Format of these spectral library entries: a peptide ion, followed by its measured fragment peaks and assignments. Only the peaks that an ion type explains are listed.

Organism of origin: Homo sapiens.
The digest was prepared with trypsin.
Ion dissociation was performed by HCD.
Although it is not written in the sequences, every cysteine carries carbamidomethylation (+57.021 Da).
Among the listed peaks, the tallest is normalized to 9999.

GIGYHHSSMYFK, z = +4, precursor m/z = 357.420
104.05,1936 immonium M
110.07,2773 immonium H
120.08,5810 immonium F
129.10,2973 y1-H2O
130.09,2025 y1-NH3
136.08,7983 immonium Y
143.12,9999 a2
147.11,3410 y1
171.11,1203 b2
193.10,2937 int GY-CO
221.09,266 int GY
247.13,230 int HH-CO
275.12,696 int HH
294.18,3012 y2
301.13,272 int YH
367.67,267 b7-H2O 2+
411.19,1305 b8-H2O 2+
419.52,1966 y10 3+
420.19,1434 b8 2+
438.19,220 int YHH
450.21,499 y7 2+
457.25,2334 y3
495.21,593 int GYHH
509.73,392 y8-H2O 2+
518.74,1827 y8 2+
588.29,737 y4
628.78,512 y10 2+
675.32,588 y5
762.35,627 y6
821.37,278 b8-H2O
839.38,411 b8
899.41,423 y7
Confidence: near certain